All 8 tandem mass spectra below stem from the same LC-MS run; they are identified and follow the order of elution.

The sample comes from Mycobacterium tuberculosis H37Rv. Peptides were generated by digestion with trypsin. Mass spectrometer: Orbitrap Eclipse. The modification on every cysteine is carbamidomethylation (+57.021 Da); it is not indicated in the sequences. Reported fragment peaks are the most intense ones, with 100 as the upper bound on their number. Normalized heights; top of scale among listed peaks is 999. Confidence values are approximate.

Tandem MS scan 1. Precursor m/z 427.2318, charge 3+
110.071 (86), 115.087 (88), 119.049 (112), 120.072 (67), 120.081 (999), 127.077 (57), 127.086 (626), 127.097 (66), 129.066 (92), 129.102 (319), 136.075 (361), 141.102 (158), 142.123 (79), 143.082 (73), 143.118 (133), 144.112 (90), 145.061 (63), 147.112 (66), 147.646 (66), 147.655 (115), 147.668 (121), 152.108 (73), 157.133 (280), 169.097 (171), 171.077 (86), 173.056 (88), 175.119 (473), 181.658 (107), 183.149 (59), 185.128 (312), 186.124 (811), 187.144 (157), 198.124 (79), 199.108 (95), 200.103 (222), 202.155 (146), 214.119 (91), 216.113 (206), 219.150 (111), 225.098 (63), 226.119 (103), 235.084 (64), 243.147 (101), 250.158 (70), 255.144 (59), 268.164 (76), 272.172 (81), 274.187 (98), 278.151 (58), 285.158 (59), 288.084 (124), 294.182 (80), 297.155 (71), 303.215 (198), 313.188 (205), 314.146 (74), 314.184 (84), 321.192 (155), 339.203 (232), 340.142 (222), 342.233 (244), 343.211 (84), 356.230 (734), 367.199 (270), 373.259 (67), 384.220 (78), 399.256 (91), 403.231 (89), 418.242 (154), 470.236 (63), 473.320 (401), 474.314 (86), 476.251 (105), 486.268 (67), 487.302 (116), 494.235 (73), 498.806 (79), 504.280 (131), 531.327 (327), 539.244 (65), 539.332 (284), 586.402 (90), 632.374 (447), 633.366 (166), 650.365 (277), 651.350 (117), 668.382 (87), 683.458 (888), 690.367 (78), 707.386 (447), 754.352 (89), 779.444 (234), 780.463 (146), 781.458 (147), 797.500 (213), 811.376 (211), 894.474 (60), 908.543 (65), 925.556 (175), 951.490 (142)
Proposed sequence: AVAVKGPYFGDR 0.90
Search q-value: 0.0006 | Precursor neutral mass: 1278.674 Da
Explained peaks:
immonium F	120.081
y1	175.119
immonium Y	136.075
y7	811.376
a2	143.118
y6	754.352
y4	494.235
y8²⁺	470.236

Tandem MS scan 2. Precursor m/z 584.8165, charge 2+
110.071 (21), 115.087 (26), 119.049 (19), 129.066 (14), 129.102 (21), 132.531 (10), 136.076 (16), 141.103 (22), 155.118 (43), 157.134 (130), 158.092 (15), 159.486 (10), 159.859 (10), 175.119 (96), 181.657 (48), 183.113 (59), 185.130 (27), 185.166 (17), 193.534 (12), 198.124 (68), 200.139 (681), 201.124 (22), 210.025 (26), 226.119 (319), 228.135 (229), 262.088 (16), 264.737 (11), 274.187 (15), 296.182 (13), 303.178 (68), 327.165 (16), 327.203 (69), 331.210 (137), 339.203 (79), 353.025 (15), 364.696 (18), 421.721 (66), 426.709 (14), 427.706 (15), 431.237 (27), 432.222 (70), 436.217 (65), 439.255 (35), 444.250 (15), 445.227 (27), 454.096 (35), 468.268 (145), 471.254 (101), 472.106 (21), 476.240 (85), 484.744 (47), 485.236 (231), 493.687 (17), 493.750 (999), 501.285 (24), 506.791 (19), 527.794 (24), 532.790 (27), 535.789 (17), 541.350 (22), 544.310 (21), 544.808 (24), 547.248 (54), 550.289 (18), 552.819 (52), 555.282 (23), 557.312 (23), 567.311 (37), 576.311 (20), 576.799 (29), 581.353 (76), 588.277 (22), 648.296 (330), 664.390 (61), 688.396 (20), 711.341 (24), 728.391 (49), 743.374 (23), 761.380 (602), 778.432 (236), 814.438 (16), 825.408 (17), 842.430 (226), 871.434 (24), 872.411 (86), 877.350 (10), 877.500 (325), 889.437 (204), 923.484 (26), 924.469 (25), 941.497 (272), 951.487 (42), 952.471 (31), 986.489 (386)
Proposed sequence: NIVNM(+15.99)LHGVR 0.99
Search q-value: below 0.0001 | Precursor neutral mass: 1167.618 Da
Explained peaks:
a2	200.139
y8-CH4SO	877.500
y8	941.497
y7-CH4SO	778.432
b2	228.135
y7	842.430
y4	468.268
y3	331.210
y8²⁺	471.254
y1	175.119
y5	581.353
b3	327.203
y7²⁺	421.721
y6-CH4SO	664.390
prec-CH4SO²⁺	552.819
y6	728.391
y8-CH4SO²⁺	439.255
y8-NH3	924.469
y9²⁺	527.794
b5	588.277
immonium H	110.071
y6²⁺	364.696
y7-NH3	825.408
y1-NH3	158.092
y2	274.187
Likely interfering peptide: ALPQLTDEQR, charge 2, m/z 585.81; its peaks: b2 185.130, y2 303.178, y3 432.222, y4 547.248, y5 648.296, y6 761.380, y7 889.437, y8 986.489

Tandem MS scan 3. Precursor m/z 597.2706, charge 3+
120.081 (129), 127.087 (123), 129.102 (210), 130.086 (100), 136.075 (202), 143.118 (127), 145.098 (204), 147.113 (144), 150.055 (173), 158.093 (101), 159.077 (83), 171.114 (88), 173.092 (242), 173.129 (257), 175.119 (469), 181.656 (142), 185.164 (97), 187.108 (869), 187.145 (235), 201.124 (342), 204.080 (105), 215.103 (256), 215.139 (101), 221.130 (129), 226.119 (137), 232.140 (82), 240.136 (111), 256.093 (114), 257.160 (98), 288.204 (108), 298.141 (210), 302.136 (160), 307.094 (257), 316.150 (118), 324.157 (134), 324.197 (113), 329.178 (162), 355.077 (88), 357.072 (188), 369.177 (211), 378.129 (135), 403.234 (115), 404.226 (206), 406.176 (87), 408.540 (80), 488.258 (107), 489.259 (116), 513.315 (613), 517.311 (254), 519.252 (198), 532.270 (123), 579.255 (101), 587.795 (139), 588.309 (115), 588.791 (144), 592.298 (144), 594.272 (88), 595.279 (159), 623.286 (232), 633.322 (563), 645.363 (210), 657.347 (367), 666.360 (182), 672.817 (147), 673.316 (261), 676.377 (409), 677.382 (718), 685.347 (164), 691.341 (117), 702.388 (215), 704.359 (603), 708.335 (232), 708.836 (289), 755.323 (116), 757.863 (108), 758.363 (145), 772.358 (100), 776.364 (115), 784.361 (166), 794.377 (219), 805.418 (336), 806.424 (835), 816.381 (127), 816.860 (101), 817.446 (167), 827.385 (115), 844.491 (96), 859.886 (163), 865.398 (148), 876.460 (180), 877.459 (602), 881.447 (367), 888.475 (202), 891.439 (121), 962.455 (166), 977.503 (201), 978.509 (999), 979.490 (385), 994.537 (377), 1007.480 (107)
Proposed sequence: ASDM(+15.99)WGPKEDPAWQR 0.90
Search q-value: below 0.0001 | Precursor neutral mass: 1788.790 Da
Explained peaks:
y1	175.119
y5	657.347
y11²⁺	685.347
y14²⁺	859.886
y5²⁺	329.178
y10²⁺	592.298
y13²⁺	816.381
y3	489.259
b3-H2O	256.093
y1-NH3	158.093
b2	159.077
Likely interfering peptide: DVTAEYPQLR, charge 2, m/z 596.30; its peaks: b2 215.103, y2 288.204, b3 316.150, y4 513.315, y5 676.377, y6 805.418, y7 876.460, y8 977.503

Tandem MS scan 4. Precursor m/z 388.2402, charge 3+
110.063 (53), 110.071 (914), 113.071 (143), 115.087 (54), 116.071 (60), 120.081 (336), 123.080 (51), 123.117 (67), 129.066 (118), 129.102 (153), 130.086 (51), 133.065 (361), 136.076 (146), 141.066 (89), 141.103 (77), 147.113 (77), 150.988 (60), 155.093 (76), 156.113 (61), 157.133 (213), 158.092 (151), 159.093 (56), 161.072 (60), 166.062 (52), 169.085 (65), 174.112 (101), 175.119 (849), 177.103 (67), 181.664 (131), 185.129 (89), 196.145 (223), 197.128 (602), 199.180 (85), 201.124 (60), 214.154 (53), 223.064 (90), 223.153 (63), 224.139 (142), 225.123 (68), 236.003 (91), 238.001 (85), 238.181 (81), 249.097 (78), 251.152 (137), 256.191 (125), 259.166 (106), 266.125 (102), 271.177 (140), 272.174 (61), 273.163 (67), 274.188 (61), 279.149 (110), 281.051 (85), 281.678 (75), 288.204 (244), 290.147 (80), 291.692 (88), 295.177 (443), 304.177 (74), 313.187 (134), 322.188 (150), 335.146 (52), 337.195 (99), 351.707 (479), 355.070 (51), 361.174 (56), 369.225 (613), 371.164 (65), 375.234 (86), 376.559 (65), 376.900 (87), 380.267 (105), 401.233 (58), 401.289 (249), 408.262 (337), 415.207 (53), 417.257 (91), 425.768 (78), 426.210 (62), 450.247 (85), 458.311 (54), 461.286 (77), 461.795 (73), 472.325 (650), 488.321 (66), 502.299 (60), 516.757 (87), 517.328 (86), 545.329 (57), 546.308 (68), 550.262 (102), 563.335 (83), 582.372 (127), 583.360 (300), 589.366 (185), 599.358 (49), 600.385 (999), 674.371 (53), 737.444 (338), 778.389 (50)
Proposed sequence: QLALHQALIR 0.99
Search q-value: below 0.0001 | Precursor neutral mass: 1161.699 Da
Explained peaks:
y5	600.385
immonium H	110.071
y1	175.119
y4	472.325
y6²⁺	369.225
b3-H2O	295.177
y6	737.444
b4-H2O	408.262
y5-NH3	583.360
y3	401.289
y2	288.204
internal LA-CO	157.133
y1-NH3	158.092
internal ALH	322.188
b2-H2O	224.139
y2-NH3	271.177
internal LH	251.152
b3	313.187
internal HQ	266.125
b6-H2O²⁺	337.195
y7-NH3²⁺	417.257
internal LA	185.129
internal ALHQ	450.247
b5	563.335
y7²⁺	425.768
y8²⁺	461.286
b2-NH3	225.123
b5-NH3	546.308
b5-H2O²⁺	273.163
a2	214.154

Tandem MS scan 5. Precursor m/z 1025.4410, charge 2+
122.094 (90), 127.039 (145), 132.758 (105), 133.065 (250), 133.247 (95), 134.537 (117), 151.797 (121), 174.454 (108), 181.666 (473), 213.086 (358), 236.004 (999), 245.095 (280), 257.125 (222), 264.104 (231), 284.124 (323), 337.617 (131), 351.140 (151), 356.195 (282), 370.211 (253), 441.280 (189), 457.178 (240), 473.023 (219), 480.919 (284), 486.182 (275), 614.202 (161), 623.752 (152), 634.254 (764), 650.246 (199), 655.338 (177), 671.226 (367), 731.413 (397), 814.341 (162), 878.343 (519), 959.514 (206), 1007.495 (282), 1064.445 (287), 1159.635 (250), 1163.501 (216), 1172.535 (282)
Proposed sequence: LGGAAVGESATEEPM(+15.99)PDASNM 0.90
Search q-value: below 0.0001 | Precursor neutral mass: 2048.867 Da
Explained peaks:
y6	634.254
y8	878.343
internal PDA	284.124
b13	1172.535
b5	370.211
internal PM(+15.99)PD	457.178
y2	264.104
internal GGAA	257.125
b8	655.338
y8-CH4SO	814.341
y3	351.140

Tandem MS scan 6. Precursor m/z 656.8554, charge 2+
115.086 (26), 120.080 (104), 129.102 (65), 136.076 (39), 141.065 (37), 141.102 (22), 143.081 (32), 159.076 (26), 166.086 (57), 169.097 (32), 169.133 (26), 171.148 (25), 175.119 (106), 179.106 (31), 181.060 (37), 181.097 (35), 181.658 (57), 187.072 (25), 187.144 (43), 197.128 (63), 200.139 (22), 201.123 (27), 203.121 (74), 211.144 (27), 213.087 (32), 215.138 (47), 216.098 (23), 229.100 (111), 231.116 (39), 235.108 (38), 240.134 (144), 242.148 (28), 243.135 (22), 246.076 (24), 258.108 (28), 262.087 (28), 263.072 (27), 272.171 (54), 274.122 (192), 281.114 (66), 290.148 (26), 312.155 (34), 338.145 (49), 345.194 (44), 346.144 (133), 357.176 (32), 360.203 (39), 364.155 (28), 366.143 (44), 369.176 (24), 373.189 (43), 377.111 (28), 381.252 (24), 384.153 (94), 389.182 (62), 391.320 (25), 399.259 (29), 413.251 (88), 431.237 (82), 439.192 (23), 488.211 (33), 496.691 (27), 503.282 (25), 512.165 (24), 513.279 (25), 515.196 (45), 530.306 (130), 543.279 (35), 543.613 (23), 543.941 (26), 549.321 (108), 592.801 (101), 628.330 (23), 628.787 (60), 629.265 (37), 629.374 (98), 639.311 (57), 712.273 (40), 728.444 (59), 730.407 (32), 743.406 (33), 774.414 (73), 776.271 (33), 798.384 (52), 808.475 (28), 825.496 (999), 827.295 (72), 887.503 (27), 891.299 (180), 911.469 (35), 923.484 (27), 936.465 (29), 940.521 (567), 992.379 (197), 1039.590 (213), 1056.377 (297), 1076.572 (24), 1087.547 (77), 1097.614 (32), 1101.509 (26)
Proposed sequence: AAMVDPVVVAANR 0.99
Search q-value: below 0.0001 | Precursor neutral mass: 1311.696 Da
Explained peaks:
y8	825.496
y9	940.521
y10	1039.590
b3	274.122
internal MVD	346.144
y5	530.306
y1	175.119
y6	629.374
y8²⁺	413.251
y4	431.237
internal MV-CO	203.121
internal PV	197.128
y7	728.444
a4	345.194
b4	373.189
y3	360.203
internal MV	231.116
internal VDP	312.155
internal DP	213.087
b2	143.081
internal VAA	242.148
y8-NH3	808.475
internal PV-CO	169.133
a2	115.086
y5-NH3	513.279

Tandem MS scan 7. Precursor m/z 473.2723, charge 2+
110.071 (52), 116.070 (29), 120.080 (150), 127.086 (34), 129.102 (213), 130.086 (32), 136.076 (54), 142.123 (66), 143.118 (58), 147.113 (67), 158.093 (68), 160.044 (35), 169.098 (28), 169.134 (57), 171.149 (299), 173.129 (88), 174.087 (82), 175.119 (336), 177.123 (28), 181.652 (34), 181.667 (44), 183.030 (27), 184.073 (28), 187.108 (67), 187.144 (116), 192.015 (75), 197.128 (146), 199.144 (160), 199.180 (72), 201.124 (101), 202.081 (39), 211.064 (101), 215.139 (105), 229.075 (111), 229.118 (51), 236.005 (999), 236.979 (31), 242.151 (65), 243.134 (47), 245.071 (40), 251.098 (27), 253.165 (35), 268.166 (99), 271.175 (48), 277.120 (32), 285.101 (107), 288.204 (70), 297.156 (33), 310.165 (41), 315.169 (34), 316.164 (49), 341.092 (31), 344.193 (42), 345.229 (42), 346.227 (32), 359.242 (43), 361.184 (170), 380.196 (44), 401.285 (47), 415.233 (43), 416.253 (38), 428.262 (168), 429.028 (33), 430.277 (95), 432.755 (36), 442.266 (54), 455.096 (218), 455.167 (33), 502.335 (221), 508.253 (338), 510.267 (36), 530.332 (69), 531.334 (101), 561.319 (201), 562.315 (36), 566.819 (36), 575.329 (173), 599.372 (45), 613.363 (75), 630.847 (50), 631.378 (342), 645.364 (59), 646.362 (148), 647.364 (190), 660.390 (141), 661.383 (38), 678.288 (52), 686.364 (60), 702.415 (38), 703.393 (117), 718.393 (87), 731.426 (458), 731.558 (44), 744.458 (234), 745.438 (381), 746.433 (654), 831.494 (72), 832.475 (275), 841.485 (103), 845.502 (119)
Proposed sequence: NSLETLIR 0.99
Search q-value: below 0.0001 | Precursor neutral mass: 944.530 Da
Explained peaks:
y5	631.378
y1	175.119
y6	744.458
y4	502.335
a2	174.087
y5-H2O	613.363
y7	831.494
y2	288.204
y1-NH3	158.093
y2-NH3	271.175
y3	401.285
b2	202.081
y7²⁺	416.253
b3	315.169
b3-H2O	297.156
b2-H2O	184.073

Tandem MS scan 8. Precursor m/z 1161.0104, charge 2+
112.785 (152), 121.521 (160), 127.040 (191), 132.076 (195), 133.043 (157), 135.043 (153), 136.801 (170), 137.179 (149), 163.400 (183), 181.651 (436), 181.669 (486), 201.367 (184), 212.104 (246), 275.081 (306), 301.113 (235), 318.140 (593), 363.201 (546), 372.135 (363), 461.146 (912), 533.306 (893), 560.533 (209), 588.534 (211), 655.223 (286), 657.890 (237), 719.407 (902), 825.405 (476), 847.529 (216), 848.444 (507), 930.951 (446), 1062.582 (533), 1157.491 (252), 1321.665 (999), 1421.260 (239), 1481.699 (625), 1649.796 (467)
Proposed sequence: ADNCPNPACGSDTLESVGLSTR 0.90
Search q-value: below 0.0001 | Precursor neutral mass: 2320.006 Da
Explained peaks:
y13	1321.665
b4	461.146
y7	719.407
y5	533.306
y14	1481.699
y3	363.201
y10	1062.582
y8	848.444
y16²⁺	825.405
y16	1649.796
y18²⁺	930.951
internal NCP	372.135
internal NC	275.081
b6-NH3	655.223
internal PN	212.104
b3	301.113
immonium C(cam)	133.043